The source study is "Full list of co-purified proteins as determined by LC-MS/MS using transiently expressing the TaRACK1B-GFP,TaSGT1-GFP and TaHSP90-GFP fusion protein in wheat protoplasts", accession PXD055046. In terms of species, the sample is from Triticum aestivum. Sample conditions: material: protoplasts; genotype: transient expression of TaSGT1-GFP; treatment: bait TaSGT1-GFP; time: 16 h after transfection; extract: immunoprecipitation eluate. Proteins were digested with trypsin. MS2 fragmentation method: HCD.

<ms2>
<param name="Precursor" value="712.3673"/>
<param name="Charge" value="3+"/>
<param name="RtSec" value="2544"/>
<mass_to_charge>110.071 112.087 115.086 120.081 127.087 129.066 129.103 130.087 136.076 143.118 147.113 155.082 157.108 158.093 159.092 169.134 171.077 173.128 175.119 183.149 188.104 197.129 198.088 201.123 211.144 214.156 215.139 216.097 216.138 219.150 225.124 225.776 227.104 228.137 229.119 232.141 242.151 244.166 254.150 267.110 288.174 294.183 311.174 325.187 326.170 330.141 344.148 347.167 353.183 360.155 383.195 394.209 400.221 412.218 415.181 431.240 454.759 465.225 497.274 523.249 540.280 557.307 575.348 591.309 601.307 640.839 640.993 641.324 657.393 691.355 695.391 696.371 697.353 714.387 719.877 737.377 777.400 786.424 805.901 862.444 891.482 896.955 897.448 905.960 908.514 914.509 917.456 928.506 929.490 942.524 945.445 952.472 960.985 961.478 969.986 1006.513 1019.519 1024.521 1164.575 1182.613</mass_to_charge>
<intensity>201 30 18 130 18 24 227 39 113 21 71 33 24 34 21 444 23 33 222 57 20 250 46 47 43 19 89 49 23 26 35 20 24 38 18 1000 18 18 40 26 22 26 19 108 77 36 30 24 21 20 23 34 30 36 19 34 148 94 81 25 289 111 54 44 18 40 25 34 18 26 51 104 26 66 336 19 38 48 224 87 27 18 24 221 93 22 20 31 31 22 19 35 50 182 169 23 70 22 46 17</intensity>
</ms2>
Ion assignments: 169.134 -> a2; 719.877 -> y13^2; 197.129 -> b2; 805.901 -> y15^2; 175.119 -> y1; 905.960 -> y17^2; 961.478 -> y18-NH3^2; 969.986 -> y18^2; 454.759 -> y7^2; 120.081 -> immonium F; 136.076 -> immonium Y; 325.187 -> b3; 908.514 -> y7; 862.444 -> y16^2; 1019.519 -> y19^2; 575.348 -> y4; 960.985 -> y18-H2O^2; 216.097 -> int. QS; 201.123 -> int. SL; 198.088 -> int. QS-H2O; 1164.575 -> y10-NH3; 591.309 -> y10^2; 640.839 -> y11^2; 777.400 -> y14^2; 228.137 -> int. VQ; 412.218 -> b4; 158.093 -> y1-NH3; 394.209 -> b4-H2O; 173.128 -> int. SL-CO; 112.087 -> immonium R-NH3; 891.482 -> y7-NH3; 697.353 -> b7; 157.108 -> y1-H2O; 897.448 -> y17-NH3^2; 1006.513 -> y8-NH3; 288.174 -> y4^2; 188.104 -> int. QS-CO; 896.955 -> y17-H2O^2; 657.393 -> y5-NH3
Suggested sequence: PVQSLGDGTVGTDYAVPFRR
Probability: 0.99
Other candidates: nothing close
Modified residues: none
Monoisotopic mass: 2134.0807 Da
Intensity explained: 49%
Bond coverage: 12 of 19
Termini: one end was not made by the enzyme